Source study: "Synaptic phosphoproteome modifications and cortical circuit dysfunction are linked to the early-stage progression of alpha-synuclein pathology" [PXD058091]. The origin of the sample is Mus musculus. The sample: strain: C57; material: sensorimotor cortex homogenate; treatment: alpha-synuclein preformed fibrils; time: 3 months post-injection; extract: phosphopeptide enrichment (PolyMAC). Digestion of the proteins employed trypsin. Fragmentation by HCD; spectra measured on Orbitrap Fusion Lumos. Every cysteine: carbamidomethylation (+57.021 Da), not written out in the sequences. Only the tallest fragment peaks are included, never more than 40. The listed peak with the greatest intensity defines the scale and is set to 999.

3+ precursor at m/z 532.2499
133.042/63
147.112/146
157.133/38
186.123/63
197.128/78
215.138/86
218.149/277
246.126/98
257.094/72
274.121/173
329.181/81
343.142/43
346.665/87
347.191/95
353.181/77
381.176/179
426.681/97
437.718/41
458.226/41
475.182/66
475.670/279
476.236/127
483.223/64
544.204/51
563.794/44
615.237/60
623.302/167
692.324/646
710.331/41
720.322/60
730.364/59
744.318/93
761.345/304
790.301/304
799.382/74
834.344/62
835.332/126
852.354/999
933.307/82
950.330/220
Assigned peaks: [(147.112, "y1 +K"), (730.364, "y6"), (799.382, "y7-H3PO4"), (563.794, "y11-H3PO4^2"), (353.181, "b3-H2O"), (215.138, "a2")]
Possible identities:
- ELQAAGKS[Phospho]PEDLEK | 90%
Modified residues: phosphorylation on S8
Calculated monoisotopic mass: 1593.7287 Da
Mass error: -0.5 ppm
Share of listed intensity explained: 8%
Cleavages seen: 2 of 13